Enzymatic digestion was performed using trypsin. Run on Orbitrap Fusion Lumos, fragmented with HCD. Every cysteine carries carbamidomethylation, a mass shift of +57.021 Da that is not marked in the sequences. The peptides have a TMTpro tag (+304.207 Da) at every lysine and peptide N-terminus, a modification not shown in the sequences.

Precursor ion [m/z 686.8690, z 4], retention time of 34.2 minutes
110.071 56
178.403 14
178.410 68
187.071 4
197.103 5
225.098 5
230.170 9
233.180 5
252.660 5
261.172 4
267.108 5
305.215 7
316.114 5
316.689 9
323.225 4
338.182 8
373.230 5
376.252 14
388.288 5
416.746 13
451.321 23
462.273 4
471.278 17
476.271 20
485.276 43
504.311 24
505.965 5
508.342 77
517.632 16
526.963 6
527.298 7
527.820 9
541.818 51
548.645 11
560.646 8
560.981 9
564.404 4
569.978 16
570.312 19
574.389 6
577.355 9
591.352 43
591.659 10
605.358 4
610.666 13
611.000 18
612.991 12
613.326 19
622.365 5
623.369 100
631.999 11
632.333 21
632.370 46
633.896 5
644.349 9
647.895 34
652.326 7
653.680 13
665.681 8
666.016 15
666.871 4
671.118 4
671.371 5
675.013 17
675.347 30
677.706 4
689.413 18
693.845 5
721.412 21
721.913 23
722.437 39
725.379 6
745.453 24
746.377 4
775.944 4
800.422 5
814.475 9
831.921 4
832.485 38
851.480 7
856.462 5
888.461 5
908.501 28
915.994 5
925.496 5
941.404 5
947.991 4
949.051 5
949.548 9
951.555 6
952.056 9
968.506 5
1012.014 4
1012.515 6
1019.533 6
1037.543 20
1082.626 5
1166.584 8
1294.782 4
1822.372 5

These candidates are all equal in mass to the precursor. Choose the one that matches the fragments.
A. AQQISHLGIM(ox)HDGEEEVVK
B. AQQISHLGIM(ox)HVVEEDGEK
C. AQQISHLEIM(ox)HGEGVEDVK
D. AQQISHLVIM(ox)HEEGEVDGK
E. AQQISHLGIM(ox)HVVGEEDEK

Answer D: AQQISHLVIM(ox)HEEGEVDGK.

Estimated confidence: 99%
Peak labels: 110.071 immonium H, 187.071 EG internal, 197.103 SH-CO internal, 225.098 SH internal, 267.108 HE internal, 305.215 intact tag, 316.114 EEG internal, 338.182 ISH internal, 376.252 b1, 451.321 y1, 476.271 b6-H2O++, 485.276 b6++, 504.311 b2, 508.342 y2, 526.963 b11+++, 527.298 b11+++ iso1, 541.818 b7++, 569.978 b12+++, 570.312 b12+++ iso1, 591.352 b8++, 605.358 y3-H2O, 612.991 b13+++, 613.326 b13+++ iso1, 623.369 y3, 631.999 b14+++, 632.333 b14+++ iso1, 632.370 b3, 647.895 b9++, 652.326 y9++, 675.013 b15+++, 675.347 b15+++ iso1, 721.412 b10++, 721.913 b10++ iso1, 722.437 y4, 745.453 b4, 746.377 b17+++, 814.475 b5-H2O, 831.921 y12++, 832.485 b5, 851.480 y5, 856.462 y13-CH4SO++, 888.461 y13++, 908.501 y6, 947.991 y14-H2O++, 1012.014 b15++, 1012.515 b15++ iso1, 1019.533 y7-H2O, 1037.543 y7, 1082.626 b7, 1166.584 y8, 1294.782 b9